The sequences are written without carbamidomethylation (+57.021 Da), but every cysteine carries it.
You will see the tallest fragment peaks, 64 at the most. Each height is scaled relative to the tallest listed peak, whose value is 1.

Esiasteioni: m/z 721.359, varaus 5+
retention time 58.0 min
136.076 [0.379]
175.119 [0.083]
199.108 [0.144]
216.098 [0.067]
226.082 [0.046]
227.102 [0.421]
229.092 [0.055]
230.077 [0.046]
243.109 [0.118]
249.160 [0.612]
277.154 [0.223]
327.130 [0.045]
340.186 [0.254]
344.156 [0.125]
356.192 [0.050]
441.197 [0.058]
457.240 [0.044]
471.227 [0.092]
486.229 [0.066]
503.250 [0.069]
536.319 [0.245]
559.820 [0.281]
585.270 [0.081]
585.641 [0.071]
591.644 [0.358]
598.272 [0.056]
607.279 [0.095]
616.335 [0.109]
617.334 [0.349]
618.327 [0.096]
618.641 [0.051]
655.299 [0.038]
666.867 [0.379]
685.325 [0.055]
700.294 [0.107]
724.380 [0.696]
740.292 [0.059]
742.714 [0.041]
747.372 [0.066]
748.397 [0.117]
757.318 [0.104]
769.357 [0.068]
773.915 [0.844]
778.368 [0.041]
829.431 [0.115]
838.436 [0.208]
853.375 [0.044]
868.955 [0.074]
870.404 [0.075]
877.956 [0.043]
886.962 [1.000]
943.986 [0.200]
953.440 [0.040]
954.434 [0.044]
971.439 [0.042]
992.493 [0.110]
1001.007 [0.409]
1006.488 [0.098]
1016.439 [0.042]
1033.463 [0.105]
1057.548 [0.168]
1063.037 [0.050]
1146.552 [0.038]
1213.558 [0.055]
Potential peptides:
  YLPEIMNDGLTNQINNPEVDVDITRPDTFIR 99%
Formula: C157H248N42O53S
Monoisotopic mass: 3601.7723 Da
Matched intensity: 86%
Cleavages seen: 19 of 30
Taxon: Homo sapiens
Neutral mass: 3601.759 Da
Explained peaks: y15++ (886.962) | y13++ (773.915) | y12++ (724.380) | a2 (249.160) | internal-PE (227.102) | y17++ (1001.007) | y11++ (666.867) | Imm-Y (136.076) | y15+++ (591.644) | y10++ (617.334) | y9++ (559.820) | internal-LPE (340.186) | y4 (536.319) | b2 (277.154) | y14++ (838.436) | y16++ (943.986) | y18++ (1057.548) | internal-PE-CO (199.108) | internal-TNQ (344.156) | internal-NQ (243.109) | y6 (748.397) | y14-H2O++ (829.431) | y17-NH3++ (992.493) | b5 (616.335) | internal-PEIMND (700.294) | b9 (1033.463) | internal-PEIM (471.227) | y1 (175.119) | internal-PEIMN (585.270) | b4 (503.250) | internal-TN (216.098) | b6 (747.372) | internal-PEVD (441.197) | internal-NN (229.092) | internal-NQI (356.192) | internal-ND (230.077) | internal-LTNQ (457.240) | y15-H2O++ (877.956) | b9-NH3 (1016.439) | b10 (1146.552)

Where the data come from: Sample source (organism): Homo sapiens. Protease for the digest: trypsin. Frag. method: HCD.